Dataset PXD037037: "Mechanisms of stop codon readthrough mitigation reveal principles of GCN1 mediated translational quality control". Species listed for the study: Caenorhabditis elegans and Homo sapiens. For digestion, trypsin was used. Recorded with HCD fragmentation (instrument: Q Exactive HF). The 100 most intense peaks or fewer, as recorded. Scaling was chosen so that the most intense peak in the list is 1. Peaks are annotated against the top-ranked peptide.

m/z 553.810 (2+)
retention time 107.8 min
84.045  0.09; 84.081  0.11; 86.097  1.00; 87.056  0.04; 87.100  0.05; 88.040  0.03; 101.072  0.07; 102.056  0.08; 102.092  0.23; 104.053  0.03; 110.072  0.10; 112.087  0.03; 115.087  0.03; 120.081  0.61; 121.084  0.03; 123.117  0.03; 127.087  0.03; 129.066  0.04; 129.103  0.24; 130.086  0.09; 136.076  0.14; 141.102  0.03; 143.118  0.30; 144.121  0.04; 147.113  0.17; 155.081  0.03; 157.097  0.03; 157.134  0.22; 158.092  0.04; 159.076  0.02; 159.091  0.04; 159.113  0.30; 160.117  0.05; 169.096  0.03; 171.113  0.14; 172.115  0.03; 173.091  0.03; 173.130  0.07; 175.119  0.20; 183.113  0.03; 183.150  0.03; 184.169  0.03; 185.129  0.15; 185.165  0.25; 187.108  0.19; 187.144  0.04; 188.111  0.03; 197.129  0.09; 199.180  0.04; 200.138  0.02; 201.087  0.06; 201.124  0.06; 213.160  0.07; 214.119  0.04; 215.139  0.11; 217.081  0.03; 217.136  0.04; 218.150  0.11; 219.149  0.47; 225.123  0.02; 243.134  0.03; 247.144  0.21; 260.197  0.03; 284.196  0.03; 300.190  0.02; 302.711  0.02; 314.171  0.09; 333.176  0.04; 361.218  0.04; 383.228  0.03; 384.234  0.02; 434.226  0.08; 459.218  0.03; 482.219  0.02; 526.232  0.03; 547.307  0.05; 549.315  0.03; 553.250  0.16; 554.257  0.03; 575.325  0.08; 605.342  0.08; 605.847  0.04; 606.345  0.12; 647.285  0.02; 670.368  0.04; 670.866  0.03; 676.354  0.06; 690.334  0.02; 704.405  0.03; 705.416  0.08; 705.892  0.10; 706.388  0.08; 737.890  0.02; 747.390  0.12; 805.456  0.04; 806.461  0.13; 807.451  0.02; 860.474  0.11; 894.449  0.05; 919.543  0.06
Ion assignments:
y1+	147.113
y2+	218.150
y3+	333.176
y4+	434.226
y5+	547.307
y6+	676.354
y7+	747.390
y8+	860.474
b2+	247.144
y1-H2O+	129.103
y1-NH3+	130.086
y2-H2O+	200.138
y2-NH3+	201.124
a2+	219.149
int. VIA	284.196
int. IAE	314.171
imm. E-H2O	84.045
imm. K-NH3	84.081
imm. L/I	86.097
imm. D	88.040
imm. E	102.056
imm. F	120.081
imm. L/I isotope	87.100
imm. F isotope	121.084
First choice: FVIAEITDAK
Confidence: firm, 99%
Modified residues: none | Calculated monoisotopic mass: 1105.6019 Da | Bond coverage: 8 of 9 | From protein: Minor tail protein (rexd-1, Q9N412) | Protein's organism: Caenorhabditis elegans | Precursor neutral mass: 1105.605 Da | Order taken from the database: F1-V2